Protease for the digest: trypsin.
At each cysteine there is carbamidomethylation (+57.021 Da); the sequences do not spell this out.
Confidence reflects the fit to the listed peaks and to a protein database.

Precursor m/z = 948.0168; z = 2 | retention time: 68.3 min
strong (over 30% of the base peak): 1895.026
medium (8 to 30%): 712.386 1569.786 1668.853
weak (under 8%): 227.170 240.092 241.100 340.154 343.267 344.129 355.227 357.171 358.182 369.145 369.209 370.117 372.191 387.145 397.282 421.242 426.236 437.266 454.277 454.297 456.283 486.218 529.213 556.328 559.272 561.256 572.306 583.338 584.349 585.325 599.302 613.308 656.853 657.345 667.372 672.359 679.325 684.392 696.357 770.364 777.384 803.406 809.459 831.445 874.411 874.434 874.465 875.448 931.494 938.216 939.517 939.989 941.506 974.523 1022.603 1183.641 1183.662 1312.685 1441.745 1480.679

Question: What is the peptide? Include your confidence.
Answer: LLVQEEPIVAMLSHSTK (very high, 99%)

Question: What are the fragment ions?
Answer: 227.170 [b2] | 437.266 [b4-NH3] | 454.297 [b4] | 486.218 [int VQEE] | 559.272 [y5] | 583.338 [b5] | 656.853 [y12^2] | 672.359 [y6] | 684.392 [a6] | 712.386 [b6] | 803.406 [y7] | 874.434 [y8] | 939.517 [p-NH3^2] | 1183.641 [y11] | 1312.685 [y12] | 1441.745 [y13] | 1569.786 [y14] | 1668.853 [y15] | 1895.026 [p]